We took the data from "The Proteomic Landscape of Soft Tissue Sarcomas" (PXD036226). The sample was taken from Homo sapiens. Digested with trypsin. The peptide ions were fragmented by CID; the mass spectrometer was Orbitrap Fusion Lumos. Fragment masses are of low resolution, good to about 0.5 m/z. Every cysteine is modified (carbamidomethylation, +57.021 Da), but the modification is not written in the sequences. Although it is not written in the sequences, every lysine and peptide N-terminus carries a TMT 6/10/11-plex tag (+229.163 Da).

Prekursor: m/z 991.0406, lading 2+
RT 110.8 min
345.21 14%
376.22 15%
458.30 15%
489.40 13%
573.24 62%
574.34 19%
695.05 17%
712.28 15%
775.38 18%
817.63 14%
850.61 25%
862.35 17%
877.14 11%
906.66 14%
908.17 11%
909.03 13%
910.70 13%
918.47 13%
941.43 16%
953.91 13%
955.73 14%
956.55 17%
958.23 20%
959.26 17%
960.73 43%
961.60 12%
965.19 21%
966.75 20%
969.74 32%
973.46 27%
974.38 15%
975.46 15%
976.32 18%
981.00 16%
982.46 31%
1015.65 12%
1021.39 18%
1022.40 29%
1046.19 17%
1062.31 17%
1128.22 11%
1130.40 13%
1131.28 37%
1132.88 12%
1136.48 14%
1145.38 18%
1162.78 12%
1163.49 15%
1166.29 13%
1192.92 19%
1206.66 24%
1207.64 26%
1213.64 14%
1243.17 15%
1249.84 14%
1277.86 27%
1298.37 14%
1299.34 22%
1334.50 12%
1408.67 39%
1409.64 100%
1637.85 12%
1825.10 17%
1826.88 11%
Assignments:
ion	m/z
b1	345.21
y1	376.22
b2	458.30
y2	489.40
b3	573.24
b3+i	574.34
b5	775.38
y7	960.73
y7+i	961.60
precursor-H2O^2	982.46
b7	1021.39
y9	1206.66
b10	1334.50
y11	1408.67
Top candidate: DLN(deam)SDMDSILASLK
Certainty: 99%
Formula: C79[13C]8H147N17[15N]2O30S
Precursor error: +8.9 ppm
Backbone bonds with an ion: 8 of 13
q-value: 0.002
Protein: Trifunctional enzyme subunit alpha, mitochondrial (HADHA, P40939)
Measured neutral mass: 1980.067 Da
Order taken from the database: S4-D5, M6-D7, S8-L10, A11-S12